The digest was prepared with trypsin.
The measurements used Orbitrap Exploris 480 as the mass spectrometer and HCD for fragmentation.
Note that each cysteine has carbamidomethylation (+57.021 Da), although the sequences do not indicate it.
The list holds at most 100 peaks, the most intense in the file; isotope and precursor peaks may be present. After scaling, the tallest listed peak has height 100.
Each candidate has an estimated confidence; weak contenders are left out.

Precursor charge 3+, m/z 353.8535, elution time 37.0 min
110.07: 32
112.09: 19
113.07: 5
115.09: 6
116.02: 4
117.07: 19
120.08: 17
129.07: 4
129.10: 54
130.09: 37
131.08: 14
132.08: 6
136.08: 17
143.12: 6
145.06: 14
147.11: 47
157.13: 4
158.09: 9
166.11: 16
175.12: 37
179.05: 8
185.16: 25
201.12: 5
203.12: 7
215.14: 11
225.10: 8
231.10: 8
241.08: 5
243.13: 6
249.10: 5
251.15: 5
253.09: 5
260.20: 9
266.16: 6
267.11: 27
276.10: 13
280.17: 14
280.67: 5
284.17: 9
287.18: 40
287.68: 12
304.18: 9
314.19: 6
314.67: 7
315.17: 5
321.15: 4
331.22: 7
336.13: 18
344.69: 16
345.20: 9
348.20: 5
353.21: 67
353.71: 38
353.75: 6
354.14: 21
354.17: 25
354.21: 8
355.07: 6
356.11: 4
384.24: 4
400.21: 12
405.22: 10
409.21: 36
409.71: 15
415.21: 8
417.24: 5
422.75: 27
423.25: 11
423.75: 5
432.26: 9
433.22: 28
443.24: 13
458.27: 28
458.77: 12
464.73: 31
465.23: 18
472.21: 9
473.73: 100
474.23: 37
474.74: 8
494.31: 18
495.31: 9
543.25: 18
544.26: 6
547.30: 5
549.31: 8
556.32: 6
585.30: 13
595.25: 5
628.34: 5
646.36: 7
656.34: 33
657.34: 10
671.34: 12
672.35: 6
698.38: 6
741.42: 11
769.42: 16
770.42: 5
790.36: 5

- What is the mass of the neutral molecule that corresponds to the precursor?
  M = (m/z − 1.00728) × 3 = 1058.539 Da.

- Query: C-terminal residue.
  Residue: arginine (R).

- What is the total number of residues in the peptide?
  8 amino acid residues.

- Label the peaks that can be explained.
  175.12: y1, 331.22: y2, 166.11: y2^2, 287.18: y4^2, 344.69: y5^2, 409.21: y6^2, 473.73: y7^2, 243.13: b2, 158.09: y1-NH3, 314.19: y2-NH3, 443.24: y3-NH3, 556.32: y4-NH3, 671.34: y5-NH3, 400.21: y6-H2O^2, 464.73: y7-H2O^2, 215.14: a2, 112.09: Imm-R-NH3, 287.68: y4^2 M+1, 345.20: y5^2 M+1, 409.71: y6^2 M+1, 465.23: y7-H2O^2 M+1, 474.23: y7^2 M+1, 474.74: y7^2 M+2, 672.35: y5-NH3 M+1

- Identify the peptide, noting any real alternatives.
  1. IEEDLERR (confident, 99%)

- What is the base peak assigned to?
  The ion y7^2 accounts for m/z 473.73: the last 7 residues (EEDLERR), charge 2+.